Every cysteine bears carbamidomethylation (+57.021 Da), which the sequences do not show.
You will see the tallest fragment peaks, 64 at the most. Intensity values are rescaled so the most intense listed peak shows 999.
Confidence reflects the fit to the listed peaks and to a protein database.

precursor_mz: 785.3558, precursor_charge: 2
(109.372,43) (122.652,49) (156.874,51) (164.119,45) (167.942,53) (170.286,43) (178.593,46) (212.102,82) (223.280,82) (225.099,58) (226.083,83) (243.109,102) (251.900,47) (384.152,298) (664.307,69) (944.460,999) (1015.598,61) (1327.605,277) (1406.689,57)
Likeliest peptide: QNPNGDPGFENQPR
Estimated confidence: about even
Ion assignments:
(109.372,43)(?) (122.652,49)(?) (156.874,51)(?) (164.119,45)(?) (167.942,53)(?) (170.286,43)(?) (178.593,46)(?) (212.102,82)(int. NP) (223.280,82)(?) (225.099,58)(b2-H2O) (226.083,83)(b2-NH3) (243.109,102)(b2) (251.900,47)(?) (384.152,298)(int. PNGD) (664.307,69)(y12++) (944.460,999)(y8) (1015.598,61)(?) (1327.605,277)(y12) (1406.689,57)(?)

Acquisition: Sample origin: Nitrososphaera viennensis EN76. The study examines how the soil ammonia-oxidizing archaeon Nitrososphaera viennensis responds to copper limitation induced by the chelator TETA. Transcriptomics compared copper-limited and copper-replete cultures. Proteomics covered only two copper-limited cultures harvested on day 13, with no control proteomes. Recorded for this sample: strain: EN76; material: cells; treatment: copper limitation (TETA chelator); time: 13 days; extract: TRIzol protein extract. For digestion, trypsin was used. Data were collected on Q Exactive Plus. Where isotope peaks gave a fragment's charge, it was converted to its singly charged m/z.